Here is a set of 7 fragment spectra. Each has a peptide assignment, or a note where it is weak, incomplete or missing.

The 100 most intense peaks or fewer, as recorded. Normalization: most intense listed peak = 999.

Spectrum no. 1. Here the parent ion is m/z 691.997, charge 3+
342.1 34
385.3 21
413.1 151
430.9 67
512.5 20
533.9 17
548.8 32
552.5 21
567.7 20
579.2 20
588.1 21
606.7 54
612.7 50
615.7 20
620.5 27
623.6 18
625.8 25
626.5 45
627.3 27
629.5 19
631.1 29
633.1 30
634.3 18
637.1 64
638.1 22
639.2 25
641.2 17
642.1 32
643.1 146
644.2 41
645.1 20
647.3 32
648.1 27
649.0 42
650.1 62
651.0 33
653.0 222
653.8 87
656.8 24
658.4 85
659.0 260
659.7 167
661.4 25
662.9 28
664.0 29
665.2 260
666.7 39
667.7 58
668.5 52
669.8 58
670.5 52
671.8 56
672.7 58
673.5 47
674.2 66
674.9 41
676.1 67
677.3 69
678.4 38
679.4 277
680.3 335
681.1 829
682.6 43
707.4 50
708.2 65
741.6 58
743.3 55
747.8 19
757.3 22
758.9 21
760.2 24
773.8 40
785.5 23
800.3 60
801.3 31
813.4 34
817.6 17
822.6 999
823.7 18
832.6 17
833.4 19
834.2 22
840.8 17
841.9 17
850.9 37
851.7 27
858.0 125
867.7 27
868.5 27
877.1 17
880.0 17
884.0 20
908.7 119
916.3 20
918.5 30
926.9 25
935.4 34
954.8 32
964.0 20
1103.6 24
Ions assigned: 413.1 b4-H2O; 643.1 y19-H2O+++; 665.2 y13-H2O++ or y13-NH3++; 822.6 y16++; 858.0 y17++; 908.7 y18++; 935.4 y8; 1103.6 y10
Candidates:
1. (ac)-SETAPAETAAPAPVEKS(ph)PAK (fairly high, 95%)
Neutral mass: 2072.969 Da

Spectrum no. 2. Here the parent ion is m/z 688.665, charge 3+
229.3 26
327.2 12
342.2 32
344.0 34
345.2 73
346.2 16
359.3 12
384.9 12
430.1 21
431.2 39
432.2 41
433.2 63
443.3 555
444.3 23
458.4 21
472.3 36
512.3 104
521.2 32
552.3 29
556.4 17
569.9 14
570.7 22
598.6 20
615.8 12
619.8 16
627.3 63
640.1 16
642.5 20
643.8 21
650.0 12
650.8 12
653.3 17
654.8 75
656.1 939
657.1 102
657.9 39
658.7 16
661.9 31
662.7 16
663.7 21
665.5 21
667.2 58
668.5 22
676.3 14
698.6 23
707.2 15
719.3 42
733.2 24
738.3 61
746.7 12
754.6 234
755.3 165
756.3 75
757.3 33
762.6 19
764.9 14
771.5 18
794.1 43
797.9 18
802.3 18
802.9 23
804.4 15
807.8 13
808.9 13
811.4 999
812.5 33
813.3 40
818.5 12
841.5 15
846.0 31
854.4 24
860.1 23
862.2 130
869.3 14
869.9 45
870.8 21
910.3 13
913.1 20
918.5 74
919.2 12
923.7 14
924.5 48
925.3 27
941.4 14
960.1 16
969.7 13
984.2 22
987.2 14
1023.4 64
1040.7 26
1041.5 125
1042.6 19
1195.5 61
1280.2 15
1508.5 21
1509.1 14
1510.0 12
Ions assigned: 229.3 b2; 342.2 b3; 345.2 y3-H3PO4; 443.3 y3; 444.3 y3 M+1; 458.4 y4-H3PO4; 472.3 y9-H3PO4++; 512.3 b9++ or y9-H2O++; 521.2 y9++; 552.3 b5; 570.7 y10++; 627.3 y5; 654.8 b12++; 656.1 precursor-H3PO4+++; 719.3 b13++; 738.3 y6-H2O; 754.6 b14++; 811.4 b15++; 846.0 b16-H3PO4++; 862.2 y15++; 918.5 y16++; 924.5 b8; 925.3 b8 M+1; 1041.5 y9; 1195.5 b11
Candidates:
1. VELPLEDQVGDLEALS(ph)EK (high, 99%)
Neutral mass: 2062.973 Da

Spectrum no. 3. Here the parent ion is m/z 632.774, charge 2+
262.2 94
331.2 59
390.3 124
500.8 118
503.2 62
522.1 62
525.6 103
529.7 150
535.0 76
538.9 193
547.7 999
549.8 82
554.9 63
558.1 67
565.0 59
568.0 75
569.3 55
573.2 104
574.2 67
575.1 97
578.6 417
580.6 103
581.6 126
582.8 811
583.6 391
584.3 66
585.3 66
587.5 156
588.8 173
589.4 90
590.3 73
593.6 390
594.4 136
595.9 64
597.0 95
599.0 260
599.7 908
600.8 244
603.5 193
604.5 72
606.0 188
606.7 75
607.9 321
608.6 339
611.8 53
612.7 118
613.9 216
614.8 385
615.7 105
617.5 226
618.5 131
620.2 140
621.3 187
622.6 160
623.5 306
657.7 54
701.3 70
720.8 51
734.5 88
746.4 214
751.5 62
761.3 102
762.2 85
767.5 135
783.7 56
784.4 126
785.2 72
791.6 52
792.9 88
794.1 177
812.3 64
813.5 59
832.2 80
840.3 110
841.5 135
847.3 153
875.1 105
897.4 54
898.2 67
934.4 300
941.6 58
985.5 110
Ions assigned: 262.2 y2; 331.2 b3; 390.3 y3; 503.2 y4; 547.7 y8++; 623.5 precursor-H2O++; 746.4 y5; 847.3 y6; 934.4 y7; 985.5 b8-H2O
Candidates:
1. AVC(cam)STY(ph)LQSR (medium, 70%)
2. AVC(cam)S(ph)TYLQSR (very low, 20%)
3. AVC(cam)ST(ph)YLQSR (very low, 5%)
Too few site-determining ions to place the modification firmly.
Neutral mass: 1263.533 Da

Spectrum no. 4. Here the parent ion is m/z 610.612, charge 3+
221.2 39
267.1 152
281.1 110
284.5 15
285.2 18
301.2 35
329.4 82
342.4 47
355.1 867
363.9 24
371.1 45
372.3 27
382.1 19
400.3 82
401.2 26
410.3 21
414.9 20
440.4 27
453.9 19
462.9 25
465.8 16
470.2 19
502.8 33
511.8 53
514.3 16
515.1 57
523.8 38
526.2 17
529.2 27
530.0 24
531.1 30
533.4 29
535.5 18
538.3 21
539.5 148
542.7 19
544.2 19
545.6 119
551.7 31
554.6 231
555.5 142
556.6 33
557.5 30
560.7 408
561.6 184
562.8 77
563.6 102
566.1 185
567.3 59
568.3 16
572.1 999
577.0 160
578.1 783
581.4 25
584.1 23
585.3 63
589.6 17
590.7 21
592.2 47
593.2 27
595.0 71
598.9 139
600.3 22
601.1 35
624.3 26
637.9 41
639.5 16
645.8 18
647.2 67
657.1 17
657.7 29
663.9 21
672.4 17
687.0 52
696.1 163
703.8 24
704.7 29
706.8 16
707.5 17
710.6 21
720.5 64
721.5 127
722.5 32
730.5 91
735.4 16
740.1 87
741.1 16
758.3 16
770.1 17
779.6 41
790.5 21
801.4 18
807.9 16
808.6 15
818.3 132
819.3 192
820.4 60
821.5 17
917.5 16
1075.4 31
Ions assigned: 329.4 y6++; 511.8 y9++; 538.3 b11-H3PO4++; 560.7 y5; 561.6 y5 M+1; 578.1 precursor-H3PO4+++; 624.3 b6; 696.1 y13++; 721.5 b7; 722.5 b7 M+1; 730.5 y14-H3PO4++; 779.6 y14++; 1075.4 b11-H3PO4
Candidates:
1. SGKS(ph)PSPSPTS(ph)PGSLRK (medium, 75%)
2. SGKSPS(ph)PSPTS(ph)PGSLRK (very low, 5%)
3. SGKS(ph)PSPSPT(ph)SPGSLRK (very low, 5%)
Too few site-determining ions to place the modification firmly.
Neutral mass: 1828.814 Da

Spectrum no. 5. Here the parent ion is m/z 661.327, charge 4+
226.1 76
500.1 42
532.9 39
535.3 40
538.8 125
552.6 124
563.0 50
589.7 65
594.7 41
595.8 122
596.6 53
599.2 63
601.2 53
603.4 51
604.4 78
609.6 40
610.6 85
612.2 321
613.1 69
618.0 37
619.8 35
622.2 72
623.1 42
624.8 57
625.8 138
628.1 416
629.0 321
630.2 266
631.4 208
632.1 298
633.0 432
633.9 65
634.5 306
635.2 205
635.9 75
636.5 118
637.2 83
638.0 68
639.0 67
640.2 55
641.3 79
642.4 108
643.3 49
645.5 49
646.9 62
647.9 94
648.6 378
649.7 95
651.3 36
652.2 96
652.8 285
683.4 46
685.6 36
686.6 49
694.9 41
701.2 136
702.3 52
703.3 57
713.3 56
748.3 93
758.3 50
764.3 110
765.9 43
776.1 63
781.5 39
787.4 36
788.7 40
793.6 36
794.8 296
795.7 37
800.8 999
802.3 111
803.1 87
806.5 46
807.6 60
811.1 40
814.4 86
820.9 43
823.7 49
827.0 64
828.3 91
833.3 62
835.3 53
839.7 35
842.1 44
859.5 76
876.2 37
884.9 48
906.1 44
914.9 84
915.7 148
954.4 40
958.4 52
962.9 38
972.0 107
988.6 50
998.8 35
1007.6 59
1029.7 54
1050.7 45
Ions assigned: 538.8 b14+++; 552.6 y14+++; 610.6 b16+++; 612.2 b6-NH3 or y5-H2O; 637.2 y11++; 701.2 y6; 702.3 y6 M+1; 764.3 y13++; 800.8 y21+++; 814.4 y7; 828.3 y14++; 859.5 b8; 914.9 b16++
Candidates:
1. DKGTVQTEEKPREDSQLASMQHK (high, 99%)
Neutral mass: 2641.279 Da

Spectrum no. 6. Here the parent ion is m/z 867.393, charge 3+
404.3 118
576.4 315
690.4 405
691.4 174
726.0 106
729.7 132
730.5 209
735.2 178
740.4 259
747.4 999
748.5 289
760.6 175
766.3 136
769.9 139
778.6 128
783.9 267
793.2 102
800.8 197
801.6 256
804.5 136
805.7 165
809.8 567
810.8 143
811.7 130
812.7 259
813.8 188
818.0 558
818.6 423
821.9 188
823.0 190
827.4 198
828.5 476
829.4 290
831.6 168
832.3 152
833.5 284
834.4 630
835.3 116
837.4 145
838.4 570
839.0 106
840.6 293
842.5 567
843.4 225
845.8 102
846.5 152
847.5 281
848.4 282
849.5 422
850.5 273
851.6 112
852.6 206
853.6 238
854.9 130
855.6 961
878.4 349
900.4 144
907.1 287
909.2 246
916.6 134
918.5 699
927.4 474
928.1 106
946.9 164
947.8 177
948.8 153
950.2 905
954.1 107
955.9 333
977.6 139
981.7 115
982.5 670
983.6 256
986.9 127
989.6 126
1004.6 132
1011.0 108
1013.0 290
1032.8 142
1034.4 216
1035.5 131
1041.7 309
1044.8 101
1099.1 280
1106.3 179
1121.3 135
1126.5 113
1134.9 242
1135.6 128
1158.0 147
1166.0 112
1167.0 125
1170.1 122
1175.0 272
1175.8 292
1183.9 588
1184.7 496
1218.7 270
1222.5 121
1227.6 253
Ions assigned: 404.3 y4; 576.4 y6; 690.4 y7; 691.4 y7 M+1; 740.4 b13++; 747.4 y8; 748.5 y8 M+1; 778.6 b15-H3PO4++; 783.9 b14++; 809.8 y17++; 821.9 b16-H3PO4++; 827.4 b15++; 878.4 b17-H3PO4++; 907.1 b18-H3PO4++; 927.4 b17++; 955.9 b18++; 982.5 b8; 983.6 b8 M+1; 1013.0 b19++; 1034.4 y11; 1035.5 y11 M+1; 1041.7 b20++; 1099.1 b21++; 1183.9 b23++; 1222.5 y24++ or y13; 1227.6 b24++
Candidates:
1. RQSS(ph)PSC(cam)VPVAETSSSIGNGDGISK (low, 60%)
2. RQSSPS(ph)C(cam)VPVAETSSSIGNGDGISK (very low, 20%)
3. RQS(ph)SPSC(cam)VPVAETSSSIGNGDGISK (very low, 15%)
Too few site-determining ions to place the modification firmly.
Neutral mass: 2599.157 Da

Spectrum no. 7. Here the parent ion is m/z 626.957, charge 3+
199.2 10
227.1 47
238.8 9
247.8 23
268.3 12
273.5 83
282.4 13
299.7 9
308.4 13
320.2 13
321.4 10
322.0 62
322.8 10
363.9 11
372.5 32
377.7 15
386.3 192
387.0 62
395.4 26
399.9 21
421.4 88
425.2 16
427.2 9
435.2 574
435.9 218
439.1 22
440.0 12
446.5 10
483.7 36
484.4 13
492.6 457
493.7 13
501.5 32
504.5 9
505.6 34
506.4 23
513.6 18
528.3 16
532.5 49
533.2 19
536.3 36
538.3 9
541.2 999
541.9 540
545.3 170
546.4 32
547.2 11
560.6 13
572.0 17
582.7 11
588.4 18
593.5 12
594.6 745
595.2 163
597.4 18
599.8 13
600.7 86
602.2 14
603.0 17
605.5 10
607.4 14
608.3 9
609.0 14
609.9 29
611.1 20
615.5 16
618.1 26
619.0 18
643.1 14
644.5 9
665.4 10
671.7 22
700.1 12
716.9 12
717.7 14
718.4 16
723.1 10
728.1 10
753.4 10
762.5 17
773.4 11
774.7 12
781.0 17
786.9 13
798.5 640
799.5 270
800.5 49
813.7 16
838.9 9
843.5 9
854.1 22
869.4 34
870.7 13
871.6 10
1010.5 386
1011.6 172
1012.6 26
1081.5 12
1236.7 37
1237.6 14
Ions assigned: 273.5 b4-H3PO4++; 386.3 b6-H3PO4++; 399.9 y6++; 483.7 b7++; 492.6 b8-H3PO4++; 532.5 b8-H2O++; 541.2 b8++; 545.3 b4-H3PO4; 546.4 b4-H3PO4 M+1; 594.6 precursor-H3PO4+++; 609.9 y10-H2O++; 671.7 b10++; 798.5 y6; 799.5 y6 M+1; 869.4 b6; 1010.5 y8; 1011.6 y8 M+1; 1236.7 y10; 1237.6 y10 M+1
Candidates:
1. RYRS(ph)PEPDPYLSYR (high, 98%)
Neutral mass: 1877.849 Da

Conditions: Species of origin: Mus musculus. The study asks whether chitinase-like protein 3 (CHIL3), secreted by endothelial colony-forming cells, acts as a niche factor for neural stem cells. Mouse secondary neurospheres were cultured with recombinant CHIL3 or with control medium plus FGF-2 and EGF for 3 or 7 days, and their phosphoproteomes were compared by label-free nanoLC-MS/MS. Peptides were generated by digestion with trypsin. Note that the instrument was LTQ Orbitrap. MS2 resolution: low (0.5 m/z tolerance).